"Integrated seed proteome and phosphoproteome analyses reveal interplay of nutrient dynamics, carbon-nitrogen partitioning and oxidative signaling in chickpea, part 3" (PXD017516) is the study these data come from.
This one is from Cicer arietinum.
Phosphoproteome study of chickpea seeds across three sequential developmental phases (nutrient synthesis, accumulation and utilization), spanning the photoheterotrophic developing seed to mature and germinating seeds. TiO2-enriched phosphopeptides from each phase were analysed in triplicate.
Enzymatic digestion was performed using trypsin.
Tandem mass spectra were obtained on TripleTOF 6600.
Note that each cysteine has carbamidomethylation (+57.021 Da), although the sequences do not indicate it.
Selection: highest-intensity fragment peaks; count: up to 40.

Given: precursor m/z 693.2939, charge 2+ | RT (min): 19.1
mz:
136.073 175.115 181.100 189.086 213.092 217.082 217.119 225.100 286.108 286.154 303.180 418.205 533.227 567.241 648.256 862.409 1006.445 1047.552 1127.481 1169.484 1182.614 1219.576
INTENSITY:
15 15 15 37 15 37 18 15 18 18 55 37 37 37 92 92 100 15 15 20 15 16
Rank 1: SEYGSTLDDDQR (99%)
Modified residues: none | Formula: C55H84N16O26 | Theoretical neutral mass: 1384.5743 Da | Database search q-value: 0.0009 | Stretches of unproven order: S1-E2, G4-L7, Q11-R12
Ion assignments: Y immonium 136.073 | a2 189.086 | b2 217.082 | y2-NH3 286.154 | y2 303.180 | y3 418.205 | y4 533.227 | y5 648.256 | y9 1006.445 | y10 1169.484